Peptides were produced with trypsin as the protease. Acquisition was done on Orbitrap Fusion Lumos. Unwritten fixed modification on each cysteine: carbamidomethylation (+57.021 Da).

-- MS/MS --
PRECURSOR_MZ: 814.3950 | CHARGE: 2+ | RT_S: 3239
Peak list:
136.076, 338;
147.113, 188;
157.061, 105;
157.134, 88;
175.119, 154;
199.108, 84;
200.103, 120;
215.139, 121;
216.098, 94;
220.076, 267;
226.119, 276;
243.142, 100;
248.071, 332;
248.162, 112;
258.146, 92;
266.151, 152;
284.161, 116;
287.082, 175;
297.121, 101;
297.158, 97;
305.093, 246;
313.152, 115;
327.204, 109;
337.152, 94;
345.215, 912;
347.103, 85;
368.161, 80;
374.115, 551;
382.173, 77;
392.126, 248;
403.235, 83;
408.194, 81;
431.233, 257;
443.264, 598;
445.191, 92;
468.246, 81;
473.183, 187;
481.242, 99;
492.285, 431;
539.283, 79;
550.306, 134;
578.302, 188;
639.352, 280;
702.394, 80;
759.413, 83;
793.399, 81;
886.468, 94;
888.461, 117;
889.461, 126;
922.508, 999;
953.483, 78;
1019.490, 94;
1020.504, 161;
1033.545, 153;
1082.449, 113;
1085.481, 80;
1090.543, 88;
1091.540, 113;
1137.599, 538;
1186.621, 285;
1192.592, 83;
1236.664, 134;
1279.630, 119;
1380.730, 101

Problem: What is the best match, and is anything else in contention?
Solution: CSGSVSQPSVFFPTK, 99%

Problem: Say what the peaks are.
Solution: [(147.113, "y1"), (199.108, "int. PT"), (216.098, "int. SQ"), (220.076, "a2"), (226.119, "int. QP"), (248.071, "b2"), (248.162, "y2"), (266.151, "int. PSV-H2O"), (284.161, "int. PSV"), (287.082, "b3-H2O"), (305.093, "b3"), (313.152, "int. SQP"), (327.204, "y3-H2O"), (345.215, "y3"), (374.115, "b4-H2O"), (392.126, "b4"), (431.233, "int. PSVF"), (473.183, "b5-H2O"), (492.285, "y4"), (578.302, "int. PSVFF"), (639.352, "y5"), (922.508, "y8"), (1033.545, "y9-NH3"), (1137.599, "y10"), (1236.664, "y11"), (1380.730, "y13")]

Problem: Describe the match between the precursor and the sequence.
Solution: Compared with the calculated m/z (814.3929), the error amounts to +2.6 ppm.

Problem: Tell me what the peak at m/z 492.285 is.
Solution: m/z 492.285 is assigned as y4, that is, the last 4 residues (FPTK), charge 1+.

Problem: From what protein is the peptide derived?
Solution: Reelin (RELN, A0A6J2BIX4), residues 2800 to 2814.